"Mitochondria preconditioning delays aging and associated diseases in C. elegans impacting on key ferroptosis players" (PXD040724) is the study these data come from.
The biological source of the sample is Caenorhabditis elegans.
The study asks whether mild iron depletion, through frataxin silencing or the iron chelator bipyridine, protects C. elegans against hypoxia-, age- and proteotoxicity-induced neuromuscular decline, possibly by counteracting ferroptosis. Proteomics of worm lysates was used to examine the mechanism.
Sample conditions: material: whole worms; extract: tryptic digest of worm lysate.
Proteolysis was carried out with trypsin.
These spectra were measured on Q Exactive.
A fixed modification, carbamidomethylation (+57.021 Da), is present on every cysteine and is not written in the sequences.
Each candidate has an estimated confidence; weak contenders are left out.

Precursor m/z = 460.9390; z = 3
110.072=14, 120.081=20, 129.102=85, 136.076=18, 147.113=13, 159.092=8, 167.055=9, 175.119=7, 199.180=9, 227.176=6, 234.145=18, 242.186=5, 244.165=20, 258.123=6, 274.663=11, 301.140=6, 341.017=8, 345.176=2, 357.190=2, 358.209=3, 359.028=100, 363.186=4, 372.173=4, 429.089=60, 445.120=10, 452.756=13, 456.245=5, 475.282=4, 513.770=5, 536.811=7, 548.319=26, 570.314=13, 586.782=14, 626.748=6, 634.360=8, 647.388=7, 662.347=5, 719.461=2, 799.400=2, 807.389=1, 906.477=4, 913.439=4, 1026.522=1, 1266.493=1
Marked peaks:
m/z 129.102: y1-H2O
m/z 234.145: y2
m/z 110.072: Imm-H
m/z 570.314: y9++
m/z 147.113: y1
m/z 159.092: Imm-W
m/z 634.360: y10++
m/z 242.186: b2
m/z 662.347: y5
m/z 513.770: y8++
m/z 913.439: y7
m/z 363.186: y3
m/z 345.176: y3-H2O
m/z 799.400: y6
m/z 719.461: b6
m/z 1026.522: y8
Assignment: LKLLNHWLESK
How sure: 0.99
Modifications: none
Matched intensity: 33%
Source protein: Probable clathrin heavy chain 1 (chc-1, P34574)
Neutral mass: 1379.795 Da
Order not fixed by the main ion series: W7-L8